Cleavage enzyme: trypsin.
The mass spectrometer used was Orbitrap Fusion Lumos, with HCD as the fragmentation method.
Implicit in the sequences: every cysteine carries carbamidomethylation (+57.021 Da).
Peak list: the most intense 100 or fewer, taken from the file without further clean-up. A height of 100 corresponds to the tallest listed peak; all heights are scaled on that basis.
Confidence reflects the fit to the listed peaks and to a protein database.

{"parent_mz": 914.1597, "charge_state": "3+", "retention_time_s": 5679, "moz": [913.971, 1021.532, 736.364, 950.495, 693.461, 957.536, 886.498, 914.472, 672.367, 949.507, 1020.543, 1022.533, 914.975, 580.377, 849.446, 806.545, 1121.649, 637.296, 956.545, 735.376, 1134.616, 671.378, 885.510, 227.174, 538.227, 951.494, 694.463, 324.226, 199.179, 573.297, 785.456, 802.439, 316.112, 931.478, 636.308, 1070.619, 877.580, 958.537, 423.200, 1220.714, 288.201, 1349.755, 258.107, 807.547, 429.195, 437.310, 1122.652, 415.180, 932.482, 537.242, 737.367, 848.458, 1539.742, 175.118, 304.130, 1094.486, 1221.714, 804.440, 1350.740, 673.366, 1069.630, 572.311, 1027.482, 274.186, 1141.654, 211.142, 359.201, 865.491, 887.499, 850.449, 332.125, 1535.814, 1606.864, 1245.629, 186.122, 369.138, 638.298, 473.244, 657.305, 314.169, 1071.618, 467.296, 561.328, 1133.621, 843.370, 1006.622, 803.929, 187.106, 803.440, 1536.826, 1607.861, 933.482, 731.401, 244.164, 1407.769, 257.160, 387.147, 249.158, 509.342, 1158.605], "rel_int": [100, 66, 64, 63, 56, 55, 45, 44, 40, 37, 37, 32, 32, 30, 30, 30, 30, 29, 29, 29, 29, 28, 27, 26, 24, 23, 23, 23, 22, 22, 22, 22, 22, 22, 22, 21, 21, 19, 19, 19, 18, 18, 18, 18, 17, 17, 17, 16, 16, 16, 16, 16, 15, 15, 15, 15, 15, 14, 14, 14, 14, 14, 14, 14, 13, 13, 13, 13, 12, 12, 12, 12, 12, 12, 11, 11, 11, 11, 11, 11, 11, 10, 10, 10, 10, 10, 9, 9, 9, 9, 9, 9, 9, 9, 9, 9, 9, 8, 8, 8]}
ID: AGKPLLIIAEDVEGEALATLVVN(+0.98)TM(+15.99)R [very high]
Modifications: deamidation on N23 and oxidation on M25
Calculated monoisotopic mass: 2739.4728 Da
Intensity explained: 58%
Bonds covered: 20 of 25
Neutral mass: 2739.457 Da
Order not shown by the fragments: A1-K3, P4-L5, G14-E15, T24-M25
Identified fragments: y1 at 175.118, b3 at 257.160, int(GEA) at 258.107, int(IAE) at 314.169, int(AED) at 316.112, int(PLL) at 324.226, y3-CH4SO at 359.201, int(EGEA) at 387.147, int(AEDV) at 415.180, y3 at 423.200, int(IAED) at 429.195, int(PLLI) at 437.310, b5 at 467.296, y4 at 538.227, b11^2 at 561.328, y5-CH4SO at 573.297, b6 at 580.377, y5 at 637.296, y5 isotope at 638.298, y6-CH4SO at 672.367, y6-CH4SO isotope at 673.366, b7 at 693.461, b7 isotope at 694.463, y6 at 736.364, y6 isotope at 737.367, b16^2 at 803.929, b8 at 806.545, b8 isotope at 807.547, y7 at 849.446, y7 isotope at 850.449, b9 at 877.580, y8-CH4SO at 886.498, y8-CH4SO isotope at 887.499, y8 at 950.495, y8 isotope at 951.494, y9-CH4SO at 957.536, y9-CH4SO isotope at 958.537, b10 at 1006.622, y9 at 1021.532, y9 isotope at 1022.533, y10-CH4SO at 1070.619, y10-CH4SO isotope at 1071.618, b11 at 1121.649, b11 isotope at 1122.652, y10 at 1134.616, y11-CH4SO at 1141.654, b12 at 1220.714, b12 isotope at 1221.714, b13 at 1349.755, b15 at 1535.814, b15 isotope at 1536.826, b16 at 1606.864, b16 isotope at 1607.861